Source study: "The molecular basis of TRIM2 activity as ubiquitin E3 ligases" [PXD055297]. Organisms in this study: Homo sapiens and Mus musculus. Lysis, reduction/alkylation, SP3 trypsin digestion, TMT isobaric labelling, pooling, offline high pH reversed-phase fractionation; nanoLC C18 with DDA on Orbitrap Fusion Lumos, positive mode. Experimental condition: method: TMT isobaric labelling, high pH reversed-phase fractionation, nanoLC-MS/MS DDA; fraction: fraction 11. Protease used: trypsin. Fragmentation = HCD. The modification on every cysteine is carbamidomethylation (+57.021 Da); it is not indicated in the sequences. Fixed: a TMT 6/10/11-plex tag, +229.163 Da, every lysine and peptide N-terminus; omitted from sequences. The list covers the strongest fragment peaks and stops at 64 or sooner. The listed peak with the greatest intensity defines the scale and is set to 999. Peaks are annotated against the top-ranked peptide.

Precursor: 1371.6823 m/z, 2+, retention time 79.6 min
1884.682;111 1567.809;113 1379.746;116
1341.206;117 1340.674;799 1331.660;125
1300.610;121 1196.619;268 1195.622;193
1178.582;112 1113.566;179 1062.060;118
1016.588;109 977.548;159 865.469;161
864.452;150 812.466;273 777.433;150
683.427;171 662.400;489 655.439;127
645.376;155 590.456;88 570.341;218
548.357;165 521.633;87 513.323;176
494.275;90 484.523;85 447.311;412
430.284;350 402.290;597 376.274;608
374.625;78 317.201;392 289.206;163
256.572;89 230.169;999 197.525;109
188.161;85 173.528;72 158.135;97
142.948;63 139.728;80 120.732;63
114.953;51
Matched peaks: 376.274 = y1, 447.311 = y2, 548.357 = y3, 662.400 = y4, 777.433 = y5, 864.452 = y6, 977.548 = y7, 1195.622 = y9, 1379.746 = y11, 317.201 = b1, 430.284 = b2, 645.376 = y4-NH3, 1178.582 = y9-NH3, 513.323 = b3-CH4SO, 570.341 = b4-CH4SO, 683.427 = b5-CH4SO, 812.466 = b6-CH4SO, 1113.566 = b9-CH4SO, 289.206 = a1, 402.290 = a2, 230.169 = intact tag, 1196.619 = y9 isotope
Candidate: SIM(+15.99)GLEGEDEGAISMLSDNTAK, probability 98%
Mass error: -0.2 ppm; Intensity explained: 68%; Observed mass: 2741.350 Da; Stretches of unproven order: M3-G11, A12-I13, S14-M15